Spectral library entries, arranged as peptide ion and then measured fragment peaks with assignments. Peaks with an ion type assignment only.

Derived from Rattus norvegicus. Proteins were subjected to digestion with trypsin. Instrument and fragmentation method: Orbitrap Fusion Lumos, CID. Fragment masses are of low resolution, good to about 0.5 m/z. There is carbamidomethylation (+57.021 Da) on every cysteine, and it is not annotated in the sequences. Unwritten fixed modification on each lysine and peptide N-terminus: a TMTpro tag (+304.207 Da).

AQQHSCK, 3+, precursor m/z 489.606
385.33 25 b4 2+
418.29 13 y4 2+
428.89 31 b5 2+
451.33 15 y1
483.75 100 prec-H2O 3+
504.35 8 b2
508.92 5 b6 2+
611.36 29 y2
612.33 6 y2 iso1
632.36 33 b3
633.30 7 b3 iso1
698.37 41 y3
699.44 10 y3 iso1
769.41 5 b4
Confidence in the match: 0.99

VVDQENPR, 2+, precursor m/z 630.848
255.11 7 y2-NH3
272.21 7 y2
369.18 7 y3-NH3
376.26 6 a1
386.22 19 y3
404.31 23 b1
503.30 10 b2
618.37 100 b3
619.36 6 b3 iso1
621.93 20 prec-H2O 2+
625.27 6 y5-H2O
643.32 95 y5
644.31 11 y5 iso1
746.47 4 b4
758.30 9 y6
857.42 26 y7
875.47 24 b5
876.39 4 b5 iso1
989.53 24 b6
990.50 4 b6 iso1
Confidence in the match: 0.99